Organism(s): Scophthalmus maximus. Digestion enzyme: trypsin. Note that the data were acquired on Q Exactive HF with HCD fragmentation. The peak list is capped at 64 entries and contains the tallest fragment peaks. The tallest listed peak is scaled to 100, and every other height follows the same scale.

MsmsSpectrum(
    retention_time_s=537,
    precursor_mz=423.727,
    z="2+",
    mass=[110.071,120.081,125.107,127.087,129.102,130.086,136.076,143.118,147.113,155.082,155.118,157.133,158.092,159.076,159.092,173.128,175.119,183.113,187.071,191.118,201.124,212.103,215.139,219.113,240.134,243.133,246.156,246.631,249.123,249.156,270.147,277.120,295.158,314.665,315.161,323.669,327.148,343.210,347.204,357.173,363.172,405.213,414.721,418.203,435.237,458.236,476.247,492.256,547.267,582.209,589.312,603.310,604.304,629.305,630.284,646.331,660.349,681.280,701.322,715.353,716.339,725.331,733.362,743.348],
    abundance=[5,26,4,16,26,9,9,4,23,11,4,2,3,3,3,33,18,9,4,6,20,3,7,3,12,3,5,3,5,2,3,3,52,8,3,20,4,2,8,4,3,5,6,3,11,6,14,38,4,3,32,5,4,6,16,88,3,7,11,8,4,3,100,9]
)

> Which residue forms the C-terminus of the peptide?
Arginine, written R.

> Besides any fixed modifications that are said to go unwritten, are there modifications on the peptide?
No reportable modification.

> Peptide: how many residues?
8 amino acid residues.

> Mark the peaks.
y1 175.119 | y3 435.237 | y4 492.256 | y4^2 246.631 | y5 589.312 | y5^2 295.158 | y6 646.331 | y6^2 323.669 | y7 733.362 | b2 201.124 | y1-NH3 158.092 | y6-NH3 629.305 | y7-H2O 715.353 | y7-NH3 716.339 | b2-H2O 183.113 | b3-H2O 240.134 | a2 173.128 | precursor-H2O^2 414.721 | int(GP-CO) 127.087 | int(GP) 155.082 | int(GPG) 212.103 | imm(Y) 136.076

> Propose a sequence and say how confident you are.
LSGPGPYR, near certain, 99%

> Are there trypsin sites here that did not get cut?
No, none.

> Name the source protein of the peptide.
C-type lectin domain-containing protein (F2P81_022961, A0A6A4RV51), residues 45 to 52 (other genes whose proteins hold it: 1).

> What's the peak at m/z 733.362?
The peak at m/z 733.362 is the ion y7, which here means the last 7 residues (SGPGPYR), charge 1+.

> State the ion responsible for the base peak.
The peak at m/z 733.362 is y7: the last 7 residues (SGPGPYR), charge 1+.